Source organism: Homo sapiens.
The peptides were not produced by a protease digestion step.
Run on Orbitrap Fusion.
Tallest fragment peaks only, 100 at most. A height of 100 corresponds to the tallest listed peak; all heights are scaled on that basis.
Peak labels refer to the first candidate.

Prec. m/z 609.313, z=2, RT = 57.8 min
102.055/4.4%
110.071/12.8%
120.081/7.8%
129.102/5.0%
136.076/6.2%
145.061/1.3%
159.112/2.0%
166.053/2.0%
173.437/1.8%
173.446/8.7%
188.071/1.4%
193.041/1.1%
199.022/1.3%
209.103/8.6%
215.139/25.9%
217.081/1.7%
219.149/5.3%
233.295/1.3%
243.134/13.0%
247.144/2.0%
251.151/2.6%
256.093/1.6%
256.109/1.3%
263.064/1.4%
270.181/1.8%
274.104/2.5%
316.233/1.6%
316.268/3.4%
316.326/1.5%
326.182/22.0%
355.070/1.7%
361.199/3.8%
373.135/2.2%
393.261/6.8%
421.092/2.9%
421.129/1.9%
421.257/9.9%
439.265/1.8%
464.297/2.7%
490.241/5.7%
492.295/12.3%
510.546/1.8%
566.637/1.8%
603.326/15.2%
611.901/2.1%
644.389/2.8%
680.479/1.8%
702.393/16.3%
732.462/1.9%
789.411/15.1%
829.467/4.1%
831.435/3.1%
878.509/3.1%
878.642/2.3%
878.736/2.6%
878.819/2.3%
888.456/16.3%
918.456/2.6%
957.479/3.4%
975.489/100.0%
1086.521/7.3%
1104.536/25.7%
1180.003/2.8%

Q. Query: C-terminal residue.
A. The residue is tryptophan (W).

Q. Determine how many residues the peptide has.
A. Its length is 10 residues.

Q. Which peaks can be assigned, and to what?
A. 361.199 [y2] | 490.241 [y3] | 603.326 [y4] | 702.393 [y5] | 831.435 [y6] | 888.456 [y7] | 975.489 [y8] | 1104.536 [y9] | 243.134 [b2] | 957.479 [y8-18] | 1086.521 [y9-18] | 215.139 [a2] | 145.061 [internal SG] | 217.081 [internal ES] | 256.093 [internal ESG-18] | 274.104 [internal ESG] | 102.055 [immonium E]

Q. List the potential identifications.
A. IESGEVLERW
Certainty: very strong
Alternative assignments: none

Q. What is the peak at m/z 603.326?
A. Ion y4 is the peak at m/z 603.326: the last 4 residues (LERW), charge 1+.

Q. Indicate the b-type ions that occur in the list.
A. b2.

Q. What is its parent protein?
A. Mitotic spindle assembly checkpoint protein MAD2A (MAD2L1, Q13257), residues 91 to 100.